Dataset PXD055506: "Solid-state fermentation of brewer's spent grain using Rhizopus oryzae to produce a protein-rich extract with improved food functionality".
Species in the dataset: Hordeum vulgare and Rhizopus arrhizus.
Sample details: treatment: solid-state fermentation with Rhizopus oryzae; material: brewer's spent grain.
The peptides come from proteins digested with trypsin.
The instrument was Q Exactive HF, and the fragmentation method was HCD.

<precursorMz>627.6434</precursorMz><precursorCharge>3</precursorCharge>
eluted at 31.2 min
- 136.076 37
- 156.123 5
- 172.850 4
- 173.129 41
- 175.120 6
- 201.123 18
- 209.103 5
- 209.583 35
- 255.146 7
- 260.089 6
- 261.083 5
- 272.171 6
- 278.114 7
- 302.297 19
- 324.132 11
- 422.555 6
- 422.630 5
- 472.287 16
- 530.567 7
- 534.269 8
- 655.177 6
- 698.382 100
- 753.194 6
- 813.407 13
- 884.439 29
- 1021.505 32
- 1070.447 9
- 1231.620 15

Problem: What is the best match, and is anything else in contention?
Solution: LSGDYNPLHADPELSPR
Confidence: 99%
Runners-up: none close

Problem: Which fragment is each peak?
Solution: {"136.076": "imm Y", "173.129": "a2+", "175.120": "y1+", "201.123": "b2+", "209.103": "HA internal", "255.146": "y2-NH3+", "260.089": "SGD internal", "272.171": "y2+", "278.114": "YN internal", "324.132": "HAD internal", "472.287": "y4+", "534.269": "PLHAD internal", "698.382": "y6+", "813.407": "y7+", "884.439": "y8+", "1021.505": "y9+"}

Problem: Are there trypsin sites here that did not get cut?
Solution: Count: 0.

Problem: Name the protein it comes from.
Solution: MaoC-like domain-containing protein (G6F64_009535, A0A9P6X2T6, Rhizopus oryzae), residues 188 to 204 (other genes whose proteins hold it: 1).

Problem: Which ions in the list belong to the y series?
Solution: y1, y2, y4, y6, y7, y8 and y9.